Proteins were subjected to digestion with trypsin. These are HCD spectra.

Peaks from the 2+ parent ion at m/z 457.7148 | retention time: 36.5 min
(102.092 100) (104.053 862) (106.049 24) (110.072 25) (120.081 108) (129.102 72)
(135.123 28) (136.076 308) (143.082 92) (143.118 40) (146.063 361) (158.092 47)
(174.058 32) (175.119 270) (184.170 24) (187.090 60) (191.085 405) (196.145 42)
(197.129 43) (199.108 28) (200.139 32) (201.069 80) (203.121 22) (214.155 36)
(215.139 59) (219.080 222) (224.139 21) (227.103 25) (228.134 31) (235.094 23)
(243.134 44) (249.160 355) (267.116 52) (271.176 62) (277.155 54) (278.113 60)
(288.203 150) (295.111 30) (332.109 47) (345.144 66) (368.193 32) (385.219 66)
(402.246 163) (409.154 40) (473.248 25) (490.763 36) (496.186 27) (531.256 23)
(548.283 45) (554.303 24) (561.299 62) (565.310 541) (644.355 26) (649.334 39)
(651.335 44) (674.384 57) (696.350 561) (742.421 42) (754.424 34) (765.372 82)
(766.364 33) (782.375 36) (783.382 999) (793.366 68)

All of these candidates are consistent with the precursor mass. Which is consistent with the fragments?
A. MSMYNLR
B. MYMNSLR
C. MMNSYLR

A: MSMYNLR. How many b and y ions match? 7 for A, 4 for B and 3 for C.

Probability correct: 0.99
Identified fragments: 104.053 imm(M), 136.076 imm(Y), 158.092 y1-NH3, 175.119 y1, 191.085 a2, 200.139 int(NL-CO), 201.069 b2-H2O, 219.080 b2, 228.134 int(NL), 267.116 int(MY-CO), 271.176 y2-NH3, 278.113 int(YN), 288.203 y2, 295.111 int(MY), 332.109 b3-H2O, 385.219 y3-NH3, 402.246 y3, 409.154 int(MYN), 496.186 int(SMYN), 548.283 y4-NH3, 565.310 y4, 696.350 y5, 765.372 y6-H2O, 783.382 y6